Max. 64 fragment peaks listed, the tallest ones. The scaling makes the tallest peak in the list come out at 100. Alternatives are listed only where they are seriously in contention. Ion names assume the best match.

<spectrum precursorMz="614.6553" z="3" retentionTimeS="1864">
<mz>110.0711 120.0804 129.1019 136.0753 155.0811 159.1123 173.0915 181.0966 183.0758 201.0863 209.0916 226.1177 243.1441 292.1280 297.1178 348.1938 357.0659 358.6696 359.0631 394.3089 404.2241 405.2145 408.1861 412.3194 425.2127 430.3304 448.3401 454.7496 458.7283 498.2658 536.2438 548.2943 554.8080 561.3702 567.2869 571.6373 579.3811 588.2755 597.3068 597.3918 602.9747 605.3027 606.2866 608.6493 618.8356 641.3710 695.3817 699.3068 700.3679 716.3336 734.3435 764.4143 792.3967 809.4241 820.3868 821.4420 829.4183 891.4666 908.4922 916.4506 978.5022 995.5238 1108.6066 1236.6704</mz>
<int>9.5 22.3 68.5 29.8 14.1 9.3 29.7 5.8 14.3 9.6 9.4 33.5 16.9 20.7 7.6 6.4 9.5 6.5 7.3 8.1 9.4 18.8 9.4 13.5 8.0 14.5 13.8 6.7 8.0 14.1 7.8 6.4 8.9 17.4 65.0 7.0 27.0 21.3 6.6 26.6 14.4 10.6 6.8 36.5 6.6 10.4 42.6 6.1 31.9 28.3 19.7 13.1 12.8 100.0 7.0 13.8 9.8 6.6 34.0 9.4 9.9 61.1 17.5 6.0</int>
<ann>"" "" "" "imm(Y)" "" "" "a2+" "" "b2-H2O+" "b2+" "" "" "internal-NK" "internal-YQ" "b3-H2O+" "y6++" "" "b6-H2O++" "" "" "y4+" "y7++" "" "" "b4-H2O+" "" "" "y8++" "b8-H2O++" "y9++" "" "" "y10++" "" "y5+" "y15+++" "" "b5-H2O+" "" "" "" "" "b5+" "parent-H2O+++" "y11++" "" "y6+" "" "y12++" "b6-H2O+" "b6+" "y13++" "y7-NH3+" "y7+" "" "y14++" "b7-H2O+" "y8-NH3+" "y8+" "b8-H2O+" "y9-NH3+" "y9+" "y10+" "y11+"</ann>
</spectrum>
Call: EANKYQISVNKYRGTA (confidence 99%)
Mods: none; Theoretical neutral mass: 1840.9432 Da; Error: +0.5 ppm; Intensity explained: 67%; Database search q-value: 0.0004; Measured neutral mass: 1840.944 Da; Residues the ladder does not order: R13-A16

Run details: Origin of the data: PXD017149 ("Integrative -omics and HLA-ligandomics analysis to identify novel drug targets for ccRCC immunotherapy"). Origin (species): Homo sapiens. The sample: material: tumor tissue; clinical group: clear cell renal cell carcinoma; extract: HLA class II peptides (Tü39 and L243 immunoprecipitation). The peptides under study were measured in the absence of a protease digestion step. Data were collected with HCD fragmentation on LTQ Orbitrap.